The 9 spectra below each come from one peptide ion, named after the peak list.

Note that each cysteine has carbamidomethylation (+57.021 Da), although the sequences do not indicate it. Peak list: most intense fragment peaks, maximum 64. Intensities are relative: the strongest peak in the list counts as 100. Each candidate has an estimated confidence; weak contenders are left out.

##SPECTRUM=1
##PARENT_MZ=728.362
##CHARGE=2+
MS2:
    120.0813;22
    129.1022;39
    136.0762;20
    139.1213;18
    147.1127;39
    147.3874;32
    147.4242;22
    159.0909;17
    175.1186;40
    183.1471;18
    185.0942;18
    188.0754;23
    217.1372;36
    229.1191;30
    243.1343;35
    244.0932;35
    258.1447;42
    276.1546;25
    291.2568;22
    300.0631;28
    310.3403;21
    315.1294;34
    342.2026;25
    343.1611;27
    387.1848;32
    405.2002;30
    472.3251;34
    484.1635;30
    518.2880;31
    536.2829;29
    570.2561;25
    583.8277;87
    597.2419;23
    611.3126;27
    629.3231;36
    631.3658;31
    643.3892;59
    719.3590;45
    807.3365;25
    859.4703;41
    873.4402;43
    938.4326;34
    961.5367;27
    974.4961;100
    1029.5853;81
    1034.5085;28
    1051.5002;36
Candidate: ECHGILDLIEEK [secure]
Monoisotopic mass: 1454.7075 Da | Matched intensity: 41% | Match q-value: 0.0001 | Protein match: Elongation factor G, mitochondrial (LOC113501033, A0A7E5WAX9) | Residues: 206-217
Annotated peaks: 129.1022 (y1-18); 147.1127 (y1); 258.1447 (y2-18); 276.1546 (y2); 342.2026 (int. ILD); 387.1848 (y3-18); 405.2002 (y3); 484.1635 (b4); 518.2880 (y4); 583.8277 (y10(2+)); 597.2419 (b5); 631.3658 (y5); 719.3590 (p-18(2+)); 807.3365 (b7-18); 859.4703 (y7); 938.4326 (b8); 1029.5853 (y9)

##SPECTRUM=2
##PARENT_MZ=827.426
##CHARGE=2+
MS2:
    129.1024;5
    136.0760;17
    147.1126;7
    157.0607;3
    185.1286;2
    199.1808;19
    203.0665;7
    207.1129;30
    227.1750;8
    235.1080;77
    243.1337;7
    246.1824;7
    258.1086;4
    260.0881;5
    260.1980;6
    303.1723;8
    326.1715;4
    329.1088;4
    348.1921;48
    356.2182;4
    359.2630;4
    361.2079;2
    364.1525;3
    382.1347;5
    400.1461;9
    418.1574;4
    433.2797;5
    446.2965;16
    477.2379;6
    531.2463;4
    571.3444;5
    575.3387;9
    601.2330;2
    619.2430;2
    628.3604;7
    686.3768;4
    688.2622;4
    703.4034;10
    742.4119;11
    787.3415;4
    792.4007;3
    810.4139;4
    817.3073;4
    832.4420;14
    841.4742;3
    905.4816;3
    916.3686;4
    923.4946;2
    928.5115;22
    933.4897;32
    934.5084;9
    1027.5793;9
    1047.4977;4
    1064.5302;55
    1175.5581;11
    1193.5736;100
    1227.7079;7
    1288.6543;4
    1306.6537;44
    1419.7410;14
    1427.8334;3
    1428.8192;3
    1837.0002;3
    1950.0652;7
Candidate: YALIEMTEQESVLK [secure]
Monoisotopic mass: 1652.8331 Da | Matched intensity: 74% | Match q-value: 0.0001 | Protein match: Probable splicing factor, arginine/serine-rich 7 (LOC113503821, A0A7E5WLV7) | Residues: 211-224
Annotated peaks: 129.1024 (y1-18); 136.0760 (imm Y); 147.1126 (y1); 185.1286 (int. AL); 199.1808 (int. LI-28); 207.1129 (a2); 227.1750 (int. LI); 235.1080 (b2); 243.1337 (int. IE); 258.1086 (int. EQ); 260.1980 (y2); 348.1921 (b3); 356.2182 (int. LIE); 359.2630 (y3); 446.2965 (y4); 575.3387 (y5); 686.3768 (y6-17); 703.4034 (y6); 832.4420 (y7); 933.4897 (y8); 1047.4977 (y9-17); 1064.5302 (y9); 1175.5581 (y10-18); 1193.5736 (y10); 1288.6543 (y11-18); 1306.6537 (y11); 1419.7410 (y12)

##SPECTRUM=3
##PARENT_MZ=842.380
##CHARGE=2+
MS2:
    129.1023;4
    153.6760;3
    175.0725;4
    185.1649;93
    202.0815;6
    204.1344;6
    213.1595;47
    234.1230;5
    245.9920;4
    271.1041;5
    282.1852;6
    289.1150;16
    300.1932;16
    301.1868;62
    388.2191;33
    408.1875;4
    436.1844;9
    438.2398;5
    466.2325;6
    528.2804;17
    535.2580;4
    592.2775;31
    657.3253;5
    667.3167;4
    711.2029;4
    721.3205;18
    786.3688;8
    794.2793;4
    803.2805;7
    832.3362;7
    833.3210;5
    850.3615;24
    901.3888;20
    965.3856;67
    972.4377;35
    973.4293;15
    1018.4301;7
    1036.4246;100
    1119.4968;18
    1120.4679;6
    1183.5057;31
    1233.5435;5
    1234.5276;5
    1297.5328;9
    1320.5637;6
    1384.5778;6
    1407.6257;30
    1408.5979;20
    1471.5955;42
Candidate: LVSSNFADEEGM(+15.99)SPGK [secure]
Monoisotopic mass: 1682.7458 Da | Matched intensity: 81% | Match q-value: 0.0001 | Protein match: Nesprin-1-like isoform X1 (LOC113497210, A0A7E5VVT2) | Residues: 9942-9957
Annotated peaks: 129.1023 (y1-18); 175.0725 (int. SS); 185.1649 (a2); 202.0815 (int. SN); 204.1344 (y2); 213.1595 (b2); 271.1041 (int. SSN-18); 282.1852 (b3-18); 289.1150 (int. SSN); 300.1932 (b3); 301.1868 (y3); 388.2191 (y4); 436.1844 (int. SSNF); 528.2804 (y6-64); 535.2580 (y5); 592.2775 (y6); 657.3253 (y7-64); 721.3205 (y7); 786.3688 (y8-64); 850.3615 (y8); 901.3888 (y9-64); 965.3856 (y9); 1018.4301 (y10-18); 1036.4246 (y10); 1119.4968 (y11-64); 1183.5057 (y11); 1233.5435 (y12-64); 1297.5328 (y12); 1320.5637 (y13-64); 1384.5778 (y13); 1471.5955 (y14)

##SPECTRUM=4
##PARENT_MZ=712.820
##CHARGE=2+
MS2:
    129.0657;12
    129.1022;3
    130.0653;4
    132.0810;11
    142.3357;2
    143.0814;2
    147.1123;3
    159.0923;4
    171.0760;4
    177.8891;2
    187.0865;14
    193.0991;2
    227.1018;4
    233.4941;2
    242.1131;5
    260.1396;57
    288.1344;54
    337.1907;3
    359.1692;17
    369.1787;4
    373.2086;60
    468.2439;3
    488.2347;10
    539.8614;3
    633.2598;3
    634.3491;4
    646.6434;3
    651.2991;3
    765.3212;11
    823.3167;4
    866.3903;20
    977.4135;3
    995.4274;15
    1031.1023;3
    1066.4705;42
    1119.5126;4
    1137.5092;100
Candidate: TWAAETNYDPEK [secure]
Monoisotopic mass: 1423.6256 Da | Matched intensity: 79% | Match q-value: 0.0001 | Protein match: SUMO-activating enzyme subunit (LOC113497701, A0A7E5VY37) | Residues: 243-254
Annotated peaks: 129.1022 (y1-18); 143.0814 (int. AA); 147.1123 (y1); 159.0923 (imm W); 227.1018 (int. PE); 260.1396 (a2); 288.1344 (b2); 359.1692 (b3); 373.2086 (y3); 488.2347 (y4); 651.2991 (y5); 866.3903 (y7); 977.4135 (y8-18); 995.4274 (y8); 1066.4705 (y9); 1137.5092 (y10)

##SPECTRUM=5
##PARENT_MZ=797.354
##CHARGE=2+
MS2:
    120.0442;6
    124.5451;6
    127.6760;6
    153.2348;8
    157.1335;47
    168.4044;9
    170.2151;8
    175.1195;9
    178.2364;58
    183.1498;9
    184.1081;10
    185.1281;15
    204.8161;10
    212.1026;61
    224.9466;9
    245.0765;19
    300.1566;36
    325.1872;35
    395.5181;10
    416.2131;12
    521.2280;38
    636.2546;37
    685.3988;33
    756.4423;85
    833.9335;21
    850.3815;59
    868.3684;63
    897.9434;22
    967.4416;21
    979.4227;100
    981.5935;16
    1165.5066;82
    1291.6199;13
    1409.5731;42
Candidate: AIDEWETIDWCR [secure]
Monoisotopic mass: 1592.6929 Da | Matched intensity: 48% | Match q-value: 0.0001
Annotated peaks: 157.1335 (a2); 175.1195 (y1); 185.1281 (b2); 245.0765 (int. DE); 300.1566 (b3); 521.2280 (y3); 636.2546 (y4); 850.3815 (y6); 979.4227 (y7); 1165.5066 (y8); 1409.5731 (y10)

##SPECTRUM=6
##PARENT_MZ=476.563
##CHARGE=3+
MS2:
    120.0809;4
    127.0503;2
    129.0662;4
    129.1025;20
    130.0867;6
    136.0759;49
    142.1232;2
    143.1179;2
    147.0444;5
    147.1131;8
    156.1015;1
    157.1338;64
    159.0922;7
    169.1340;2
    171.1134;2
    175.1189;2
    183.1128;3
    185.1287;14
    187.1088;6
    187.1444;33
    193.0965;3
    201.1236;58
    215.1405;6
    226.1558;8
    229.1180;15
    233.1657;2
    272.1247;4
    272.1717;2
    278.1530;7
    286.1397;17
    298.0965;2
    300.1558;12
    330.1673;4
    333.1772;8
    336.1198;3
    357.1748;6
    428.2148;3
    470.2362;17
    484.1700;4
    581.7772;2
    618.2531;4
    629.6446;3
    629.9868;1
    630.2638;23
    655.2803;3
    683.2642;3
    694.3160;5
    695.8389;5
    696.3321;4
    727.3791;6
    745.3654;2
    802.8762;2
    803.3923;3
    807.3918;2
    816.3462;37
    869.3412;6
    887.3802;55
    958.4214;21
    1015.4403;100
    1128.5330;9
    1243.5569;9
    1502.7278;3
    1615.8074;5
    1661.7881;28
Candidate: AIDIGAAWCHGEK [secure]
Monoisotopic mass: 1426.6663 Da | Matched intensity: 68% | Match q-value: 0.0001 | Protein match: Peroxisomal N(1)-acetyl-spermine/spermidine oxidase-like (LOC113493827, A0A7E5VH54) | Residues: 49-61
Annotated peaks: 129.0662 (int. GA); 129.1025 (y1-18); 130.0867 (y1-17); 143.1179 (int. IG-28); 147.1131 (y1); 157.1338 (a2); 159.0922 (imm W); 171.1134 (int. IG); 185.1287 (b2); 201.1236 (int. ID-28); 229.1180 (int. ID); 286.1397 (int. DIG); 298.0965 (int. CH); 300.1558 (b3); 333.1772 (y3); 357.1748 (int. DIGA); 470.2362 (y4); 630.2638 (y5); 816.3462 (y6); 887.3802 (y7); 958.4214 (y8); 1015.4403 (y9); 1128.5330 (y10); 1243.5569 (y11)

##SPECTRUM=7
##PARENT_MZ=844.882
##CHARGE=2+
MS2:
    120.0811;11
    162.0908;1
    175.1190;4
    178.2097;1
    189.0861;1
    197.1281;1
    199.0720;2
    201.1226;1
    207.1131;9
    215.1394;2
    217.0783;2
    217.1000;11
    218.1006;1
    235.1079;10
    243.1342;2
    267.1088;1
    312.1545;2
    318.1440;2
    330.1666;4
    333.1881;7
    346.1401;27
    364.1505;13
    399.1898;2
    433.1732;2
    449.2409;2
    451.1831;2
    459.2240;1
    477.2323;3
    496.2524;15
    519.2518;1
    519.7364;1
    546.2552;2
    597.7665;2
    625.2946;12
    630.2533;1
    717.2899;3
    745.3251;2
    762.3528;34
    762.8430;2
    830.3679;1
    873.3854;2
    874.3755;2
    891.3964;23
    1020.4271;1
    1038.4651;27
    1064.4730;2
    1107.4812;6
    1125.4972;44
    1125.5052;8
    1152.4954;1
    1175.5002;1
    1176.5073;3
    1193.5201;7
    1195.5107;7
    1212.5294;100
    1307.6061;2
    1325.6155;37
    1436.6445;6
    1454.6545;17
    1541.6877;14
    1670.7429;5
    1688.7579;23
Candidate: FSELSSFEHEYGTR [secure]
Monoisotopic mass: 1687.7478 Da | Matched intensity: 92% | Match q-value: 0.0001 | Protein match: Hrp65 protein-like (LOC113497793, A0A7E5VYF5) | Residues: 472-485
Annotated peaks: 120.0811 (imm F); 175.1190 (y1); 201.1226 (int. LS); 207.1131 (a2); 215.1394 (int. EL-28); 217.1000 (b2-18); 235.1079 (b2); 243.1342 (int. EL); 267.1088 (int. EH); 312.1545 (int. SEL-18); 330.1666 (int. SEL); 333.1881 (y3); 346.1401 (b3-18); 364.1505 (b3); 449.2409 (a4); 451.1831 (int. SSFE); 459.2240 (b4-18); 477.2323 (b4); 496.2524 (y4); 519.7364 (y8(2+)); 546.2552 (b5-18); 597.7665 (y10-18(2+)); 625.2946 (y5); 745.3251 (y6-17); 762.3528 (y6); 873.3854 (y7-18); 874.3755 (y7-17); 891.3964 (y7); 1038.4651 (y8); 1064.4730 (b9); 1107.4812 (y9-18); 1125.4972 (y9); 1175.5002 (b10-18); 1193.5201 (b10); 1195.5107 (y10-17); 1212.5294 (y10); 1307.6061 (y11-18); 1325.6155 (y11); 1436.6445 (y12-18); 1454.6545 (y12); 1541.6877 (y13); 1688.7579 (p)

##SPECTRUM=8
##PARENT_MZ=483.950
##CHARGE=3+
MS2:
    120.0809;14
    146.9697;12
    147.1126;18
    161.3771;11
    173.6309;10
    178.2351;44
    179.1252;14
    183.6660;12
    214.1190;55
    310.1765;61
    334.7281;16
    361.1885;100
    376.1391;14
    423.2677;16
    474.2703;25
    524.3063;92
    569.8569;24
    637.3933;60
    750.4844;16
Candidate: VNFLPEIITLYK [secure]
Monoisotopic mass: 1448.8279 Da | Matched intensity: 74% | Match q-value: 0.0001
Annotated peaks: 120.0809 (imm F); 147.1126 (y1); 214.1190 (b2); 310.1765 (y2); 361.1885 (b3); 423.2677 (y3); 474.2703 (b4); 524.3063 (y4); 637.3933 (y5); 750.4844 (y6)

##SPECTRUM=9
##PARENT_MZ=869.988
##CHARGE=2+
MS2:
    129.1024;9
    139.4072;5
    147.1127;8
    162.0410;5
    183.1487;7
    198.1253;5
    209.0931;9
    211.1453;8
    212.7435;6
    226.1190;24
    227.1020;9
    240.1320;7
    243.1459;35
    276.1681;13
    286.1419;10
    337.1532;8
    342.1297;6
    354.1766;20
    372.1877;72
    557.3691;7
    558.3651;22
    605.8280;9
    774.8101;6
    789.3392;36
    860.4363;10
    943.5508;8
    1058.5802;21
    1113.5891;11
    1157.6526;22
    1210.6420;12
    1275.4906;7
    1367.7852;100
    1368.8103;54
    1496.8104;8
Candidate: NKEPIVDQLNLTQVK [probable]
Monoisotopic mass: 1737.9625 Da | Matched intensity: 60% | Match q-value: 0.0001
Annotated peaks: 129.1024 (y1-18); 147.1127 (y1); 183.1487 (int. PI-28); 209.0931 (int. EP-18); 211.1453 (int. PI); 226.1190 (b2-17); 227.1020 (int. EP); 243.1459 (b2); 354.1766 (b3-18); 372.1877 (b3); 943.5508 (y8); 1058.5802 (y9); 1157.6526 (y10); 1367.7852 (y12); 1496.8104 (y13)

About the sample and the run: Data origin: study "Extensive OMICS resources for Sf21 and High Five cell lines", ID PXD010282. Species in the dataset: Spodoptera frugiperda and Trichoplusia ni. Enzyme used for proteolysis: trypsin. These are deconvoluted peaks, so an ion of higher charge, the precursor included, can appear at its 1+ m/z.